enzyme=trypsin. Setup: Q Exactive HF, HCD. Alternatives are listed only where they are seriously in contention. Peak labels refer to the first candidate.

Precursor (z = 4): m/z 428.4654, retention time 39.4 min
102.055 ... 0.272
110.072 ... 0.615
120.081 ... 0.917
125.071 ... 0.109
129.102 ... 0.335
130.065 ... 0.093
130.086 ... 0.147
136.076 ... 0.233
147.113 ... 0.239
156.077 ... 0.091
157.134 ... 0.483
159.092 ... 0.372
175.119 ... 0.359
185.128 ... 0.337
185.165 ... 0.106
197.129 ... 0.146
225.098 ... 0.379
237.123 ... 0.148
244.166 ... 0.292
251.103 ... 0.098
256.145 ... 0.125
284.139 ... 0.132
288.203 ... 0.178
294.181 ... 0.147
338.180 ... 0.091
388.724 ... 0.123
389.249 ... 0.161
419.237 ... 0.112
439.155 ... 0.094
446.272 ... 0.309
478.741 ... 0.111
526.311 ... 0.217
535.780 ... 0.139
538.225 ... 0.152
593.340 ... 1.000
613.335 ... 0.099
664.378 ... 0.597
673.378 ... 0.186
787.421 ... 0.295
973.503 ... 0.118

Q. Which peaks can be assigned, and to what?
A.
| m/z | ion |
|---|---|
| 175.119 | y1 |
| 288.203 | y2 |
| 389.249 | y3 |
| 526.311 | y4 |
| 673.378 | y5 |
| 787.421 | y6 |
| 973.503 | y7 |
| 535.780 | y8++ |
| 338.180 | b3 |
| 478.741 | y7-NH3++ |
| 102.055 | immonium E |
| 110.072 | immonium H |
| 120.081 | immonium F |
| 159.092 | immonium W |

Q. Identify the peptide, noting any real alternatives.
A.
#1 LSHSSEPWNFHTLR | 99%

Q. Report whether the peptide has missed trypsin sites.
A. No missed sites.